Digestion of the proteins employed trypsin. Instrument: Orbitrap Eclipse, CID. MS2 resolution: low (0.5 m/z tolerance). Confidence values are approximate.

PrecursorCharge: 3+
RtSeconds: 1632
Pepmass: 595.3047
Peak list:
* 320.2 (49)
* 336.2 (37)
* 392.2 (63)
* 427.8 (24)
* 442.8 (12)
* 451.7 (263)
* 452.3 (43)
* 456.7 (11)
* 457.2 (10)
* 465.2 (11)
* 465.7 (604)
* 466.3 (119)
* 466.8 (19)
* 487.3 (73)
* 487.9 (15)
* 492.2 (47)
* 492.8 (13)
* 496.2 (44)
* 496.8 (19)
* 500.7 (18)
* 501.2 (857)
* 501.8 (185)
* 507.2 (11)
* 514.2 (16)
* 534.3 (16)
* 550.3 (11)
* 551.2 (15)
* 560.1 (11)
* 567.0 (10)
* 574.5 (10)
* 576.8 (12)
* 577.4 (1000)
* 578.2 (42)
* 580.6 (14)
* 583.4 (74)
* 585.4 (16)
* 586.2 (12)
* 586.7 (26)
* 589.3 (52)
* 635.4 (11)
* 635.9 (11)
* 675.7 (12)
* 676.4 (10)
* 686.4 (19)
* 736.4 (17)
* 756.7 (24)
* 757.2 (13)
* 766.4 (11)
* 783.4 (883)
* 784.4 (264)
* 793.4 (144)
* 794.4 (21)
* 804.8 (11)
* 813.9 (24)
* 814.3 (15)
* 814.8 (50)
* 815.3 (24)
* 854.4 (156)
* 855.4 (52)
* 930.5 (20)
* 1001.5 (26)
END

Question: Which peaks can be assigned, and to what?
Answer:
y7: 783.4
y7^2: 392.2
y8 +A: 854.4
y8^2: 427.8
b6: 793.4
b7^2 +H: 465.7
b8 +A: 1001.5
b8^2: 501.2
y9-18^2: 487.3
b8-18^2: 492.2
precursor-18^3: 589.3
y7 isotope: 784.4
b6 isotope: 794.4
y8 isotope: 855.4

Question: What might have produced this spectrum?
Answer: {"(tmtpro)-EGSGTGHAPTANQPR": 0.99}

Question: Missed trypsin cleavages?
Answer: Zero.

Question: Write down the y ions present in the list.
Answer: y7 and y8.

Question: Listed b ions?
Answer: b6, b7 and b8.

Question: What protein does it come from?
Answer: Rhomboid family serine protease (KY5_4090, A0A291QC11), residues 59 to 73.